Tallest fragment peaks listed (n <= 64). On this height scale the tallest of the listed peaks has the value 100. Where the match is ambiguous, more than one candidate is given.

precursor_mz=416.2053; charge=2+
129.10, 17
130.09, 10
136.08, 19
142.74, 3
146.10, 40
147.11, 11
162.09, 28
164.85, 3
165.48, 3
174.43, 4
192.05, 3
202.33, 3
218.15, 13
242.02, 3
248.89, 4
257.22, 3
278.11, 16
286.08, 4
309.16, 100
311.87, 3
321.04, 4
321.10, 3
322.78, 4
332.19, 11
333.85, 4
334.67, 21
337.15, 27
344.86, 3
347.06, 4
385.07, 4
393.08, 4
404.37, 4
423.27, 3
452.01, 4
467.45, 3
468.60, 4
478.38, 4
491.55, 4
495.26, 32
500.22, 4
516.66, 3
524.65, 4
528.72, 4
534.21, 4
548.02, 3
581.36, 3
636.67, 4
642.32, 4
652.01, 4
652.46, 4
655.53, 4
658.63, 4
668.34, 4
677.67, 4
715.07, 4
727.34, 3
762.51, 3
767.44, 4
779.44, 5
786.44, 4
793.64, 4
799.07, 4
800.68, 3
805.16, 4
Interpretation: (-17.03)-QM(+15.99)QLNAK [strong]
Modified residues: cyclisation to pyroglutamate on the N-terminus and oxidation on M2
Elemental formula: C34H58N10O12S
Calculated monoisotopic mass: 830.3956 Da
Error: +0.5 ppm
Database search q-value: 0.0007
Protein match: Glutamate-1-semialdehyde 2,1-aminomutase, chloroplastic (GSA, Q39566)
Species: Chlamydomonas reinhardtii
Precursor neutral mass: 830.396 Da
Order taken from the database: Q1-L4
Assignments: 147.11 [y1] | 218.15 [y2] | 332.19 [y3] | 500.22 [b4] | 129.10 [y1-H2O] | 130.09 [y1-NH3]

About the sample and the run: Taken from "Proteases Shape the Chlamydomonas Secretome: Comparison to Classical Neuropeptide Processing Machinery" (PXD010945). The material is from Chlamydomonas reinhardtii. Sample conditions: material: soluble secretome of mating gametes; extract: SDS-PAGE gel slice, tryptic digest. Protein digestion was performed with trypsin. Acquisition was done on Orbitrap Fusion.